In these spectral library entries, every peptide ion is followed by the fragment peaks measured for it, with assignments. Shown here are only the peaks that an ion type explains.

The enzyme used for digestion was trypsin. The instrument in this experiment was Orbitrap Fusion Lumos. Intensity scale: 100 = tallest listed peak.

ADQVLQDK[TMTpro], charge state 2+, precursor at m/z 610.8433
187.071 18 b2
287.134 11 a3
315.129 100 b3
386.202 11 a4
414.198 25 b4
451.321 52 y1
566.346 61 y2
677.379 26 y3-NH3
694.405 58 y3
807.489 63 y4
906.560 12 y5
ID confidence: confident

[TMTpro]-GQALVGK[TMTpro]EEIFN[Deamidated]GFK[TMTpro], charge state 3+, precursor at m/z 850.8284
451.320 29 y1
490.295 17 b2
561.332 16 b3
631.908 20 b7^2+
655.409 100 y3
674.417 35 b4
760.947 15 b9^2+
761.450 25 b9^2+ iso1
770.437 36 y4
773.485 23 b5
817.492 16 b10^2+
891.027 16 b11^2+
917.507 29 y5
948.540 24 b12^2+
949.039 37 b12^2+ iso1
ID confidence: confident